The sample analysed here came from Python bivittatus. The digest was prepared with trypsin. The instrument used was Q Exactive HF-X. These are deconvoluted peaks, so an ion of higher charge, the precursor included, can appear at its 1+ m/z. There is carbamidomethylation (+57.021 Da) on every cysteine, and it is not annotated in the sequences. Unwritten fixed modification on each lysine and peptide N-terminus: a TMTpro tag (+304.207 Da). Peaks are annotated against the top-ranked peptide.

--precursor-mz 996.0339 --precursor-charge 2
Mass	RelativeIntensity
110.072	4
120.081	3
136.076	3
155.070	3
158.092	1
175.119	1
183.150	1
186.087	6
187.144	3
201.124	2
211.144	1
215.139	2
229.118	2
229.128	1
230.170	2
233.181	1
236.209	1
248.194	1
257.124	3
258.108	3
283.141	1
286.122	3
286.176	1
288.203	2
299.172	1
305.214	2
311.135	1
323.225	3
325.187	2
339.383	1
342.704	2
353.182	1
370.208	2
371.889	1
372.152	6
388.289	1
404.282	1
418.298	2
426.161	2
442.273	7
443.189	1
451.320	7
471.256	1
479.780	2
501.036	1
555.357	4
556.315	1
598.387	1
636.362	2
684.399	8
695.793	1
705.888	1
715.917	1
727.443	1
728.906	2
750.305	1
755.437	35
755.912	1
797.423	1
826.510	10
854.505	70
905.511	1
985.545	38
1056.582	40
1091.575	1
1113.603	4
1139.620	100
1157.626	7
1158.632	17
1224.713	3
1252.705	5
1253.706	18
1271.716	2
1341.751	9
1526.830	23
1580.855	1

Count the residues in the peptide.
16 residues.

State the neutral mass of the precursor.
1990.053 Da, obtained as 2 × (m/z − 1.00728).

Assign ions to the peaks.
b(8)-H2O 1139.620, b(5) 854.505, b(7) 1056.582, b(6) 985.545, b(4) 755.437, b(12) 1526.830, a(5) 826.510, b(10) 1341.751, b(3) 684.399, b(8) 1157.626, b(1) 442.273, NAAD internal 372.152, AN internal 186.087, b(9)-H2O 1252.705, b(2) 555.357, imm H 110.072, ANA internal 257.124, AAD internal 258.108, TL-CO internal 187.144, imm F 120.081, DI-CO internal 201.124, TL internal 215.139, intact tag 305.214, DI internal 229.118, LANA internal 370.208, ATL internal 286.176, b(13)-NH3 1580.855, LAN internal 299.172, AN-CO internal 158.092, a(4) 727.443

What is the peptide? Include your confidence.
HLEAVMATLANAADIF
Probability correct: 0.99

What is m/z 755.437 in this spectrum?
Ion: b(4). m/z: 755.437. Corresponds to the first 4 residues (HLEA), charge 1+.

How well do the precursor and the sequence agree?
Calculated m/z: 996.0332; error: +0.7 ppm.